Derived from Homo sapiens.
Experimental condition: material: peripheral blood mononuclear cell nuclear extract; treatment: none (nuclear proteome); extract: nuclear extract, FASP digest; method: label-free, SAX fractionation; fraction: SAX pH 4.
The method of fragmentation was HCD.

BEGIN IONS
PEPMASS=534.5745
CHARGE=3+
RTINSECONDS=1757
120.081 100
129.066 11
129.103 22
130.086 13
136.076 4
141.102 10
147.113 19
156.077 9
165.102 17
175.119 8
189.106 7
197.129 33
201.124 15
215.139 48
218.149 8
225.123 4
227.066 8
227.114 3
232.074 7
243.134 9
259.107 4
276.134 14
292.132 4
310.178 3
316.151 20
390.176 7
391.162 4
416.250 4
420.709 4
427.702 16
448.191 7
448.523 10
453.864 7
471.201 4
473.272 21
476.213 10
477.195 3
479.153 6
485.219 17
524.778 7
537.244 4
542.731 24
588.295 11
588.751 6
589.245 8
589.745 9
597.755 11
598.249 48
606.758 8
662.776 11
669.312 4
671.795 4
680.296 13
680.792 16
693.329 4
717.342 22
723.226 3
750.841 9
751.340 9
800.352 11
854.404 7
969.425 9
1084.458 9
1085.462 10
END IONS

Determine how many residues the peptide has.
Peptide length = 14 residues.

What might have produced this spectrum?
EIFQDN[+0.9840]HEDGPTAK (99%)

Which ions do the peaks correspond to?
y1 +K: 147.113
y2 +A: 218.149
y4 +PT: 416.250
y5 +G: 473.272
y6 +D: 588.295
y7 +E: 717.342
y8 +H: 854.404
y8++: 427.702
y9 +N[+0.9840]: 969.425
y9++: 485.219
y10 +D: 1084.458
y10++: 542.731
y11++ +Q: 606.758
y12++ +F: 680.296
y12+++: 453.864
b2 +EI: 243.134
y1-H2O: 129.103
y1-NH3: 130.086
y2-NH3: 201.124
y9-H2O++: 476.213
y11-H2O++: 597.755
y11-NH3++: 598.249
b2-H2O: 225.123
a2: 215.139
internal FQ: 276.134
internal FQD: 391.162
immonium F: 120.081
y12++ isotope: 680.792
y10 isotope: 1085.462